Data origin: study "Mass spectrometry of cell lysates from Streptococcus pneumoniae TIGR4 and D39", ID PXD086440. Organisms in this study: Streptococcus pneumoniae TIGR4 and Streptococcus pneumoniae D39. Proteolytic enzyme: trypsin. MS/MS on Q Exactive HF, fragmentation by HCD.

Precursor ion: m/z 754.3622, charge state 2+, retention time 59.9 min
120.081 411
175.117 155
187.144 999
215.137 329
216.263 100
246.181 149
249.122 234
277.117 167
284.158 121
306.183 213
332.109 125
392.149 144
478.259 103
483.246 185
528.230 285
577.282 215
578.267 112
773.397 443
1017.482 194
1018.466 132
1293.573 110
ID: TIFEDEPVSEDVK (confidence 99%)
Modifications: none; Monoisotopic mass: 1506.7090 Da; Mass error: +0.6 ppm; Share of listed intensity explained: 79%; Bond coverage: 6 of 12; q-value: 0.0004; Source protein: Regulator of chromosome segregation (rocS, A0A0H2ZKY7); Protein positions: 58-70
Ion assignments:
mz,ion
120.081,imm. F
187.144,a2
215.137,b2
246.181,y2
249.122,FE-CO internal
277.117,FE internal
284.158,PVS internal
332.109,SED internal
528.230,PVSED internal
577.282,y5
773.397,y7
1017.482,y9
1018.466,b9
1293.573,y11